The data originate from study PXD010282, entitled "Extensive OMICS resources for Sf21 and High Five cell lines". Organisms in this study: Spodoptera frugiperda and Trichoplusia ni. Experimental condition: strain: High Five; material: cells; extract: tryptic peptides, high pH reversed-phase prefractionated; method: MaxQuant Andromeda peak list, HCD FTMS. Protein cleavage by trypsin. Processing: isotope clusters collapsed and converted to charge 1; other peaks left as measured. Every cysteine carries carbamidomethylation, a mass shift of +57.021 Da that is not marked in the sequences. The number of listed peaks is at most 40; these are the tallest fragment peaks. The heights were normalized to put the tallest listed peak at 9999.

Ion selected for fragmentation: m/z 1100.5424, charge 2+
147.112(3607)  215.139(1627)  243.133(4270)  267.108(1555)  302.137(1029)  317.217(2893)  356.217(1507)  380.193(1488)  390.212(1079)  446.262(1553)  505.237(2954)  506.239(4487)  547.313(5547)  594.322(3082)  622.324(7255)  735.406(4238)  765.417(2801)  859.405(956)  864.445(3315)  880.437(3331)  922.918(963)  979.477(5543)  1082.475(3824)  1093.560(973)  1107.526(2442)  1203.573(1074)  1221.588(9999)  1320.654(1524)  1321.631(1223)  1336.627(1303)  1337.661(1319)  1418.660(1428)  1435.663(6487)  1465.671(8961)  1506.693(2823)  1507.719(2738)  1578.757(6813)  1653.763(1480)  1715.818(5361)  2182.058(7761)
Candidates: {"ELIEHLEDQNVDAFTEAVK": 0.98}
Chemical formula: C96H150N24O35
Theoretical neutral mass: 2199.0695 Da
Precursor mass error: +0.3 ppm
Share of listed intensity explained: 79%
Backbone bonds with an ion: 16 of 18
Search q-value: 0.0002
Species: Trichoplusia ni
Interpreted peaks:
mz,ion
147.11,y1+
317.22,y3+
446.26,y4+
547.31,y5+
765.42,y7+
880.44,y8+
1093.56,y10+
1336.63,y12+
1465.67,y13+
1578.76,y14+
1715.82,y15+
922.92,y16++
243.13,b2+
356.22,b3+
622.32,b5+
735.41,b6+
864.45,b7+
979.48,b8+
1107.53,b9+
1221.59,b10+
1320.65,b11+
1435.66,b12+
1506.69,b13+
1653.76,b14+
1203.57,b10-H2O+
1418.66,b12-NH3+
215.14,a2+
594.32,a5+
267.11,internal EH
380.19,internal IEH